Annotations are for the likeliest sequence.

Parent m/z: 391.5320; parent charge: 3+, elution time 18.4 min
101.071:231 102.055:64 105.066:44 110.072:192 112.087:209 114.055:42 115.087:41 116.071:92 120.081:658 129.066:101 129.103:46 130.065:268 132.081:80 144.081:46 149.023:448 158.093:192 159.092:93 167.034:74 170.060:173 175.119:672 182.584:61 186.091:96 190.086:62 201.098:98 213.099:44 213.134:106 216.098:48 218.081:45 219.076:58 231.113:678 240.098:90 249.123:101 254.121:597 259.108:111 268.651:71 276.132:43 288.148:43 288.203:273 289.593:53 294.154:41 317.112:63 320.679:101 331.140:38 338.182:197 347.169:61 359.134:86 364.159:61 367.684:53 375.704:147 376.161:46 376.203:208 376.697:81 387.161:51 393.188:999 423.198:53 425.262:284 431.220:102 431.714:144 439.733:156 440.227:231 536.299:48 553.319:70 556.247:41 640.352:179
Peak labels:
y1	175.119
y2	288.203
y3	425.262
y3++	213.134
y4	553.319
y5	640.352
y5++	320.679
y1-NH3	158.093
y4-NH3	536.299
y4-NH3++	268.651
y6-H2O++	375.704
y7-H2O++	439.733
y7-NH3++	440.227
b2-H2O	259.108
b3-H2O	387.161
a1	102.055
a2	249.123
Q immonium	101.071
H immonium	110.072
R-NH3 immonium	112.087
F immonium	120.081
Sequence: EFQQSQHLR (0.99)
Mods: none
Calculated monoisotopic mass: 1171.5734 Da
Precursor mass error: +0.6 ppm
Matched intensity: 42%
Bonds covered: 5 of 8
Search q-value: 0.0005

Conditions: The sample under study is from Arabidopsis thaliana. Digestion enzyme: trypsin. Instrument: Q Exactive HF-X, HCD.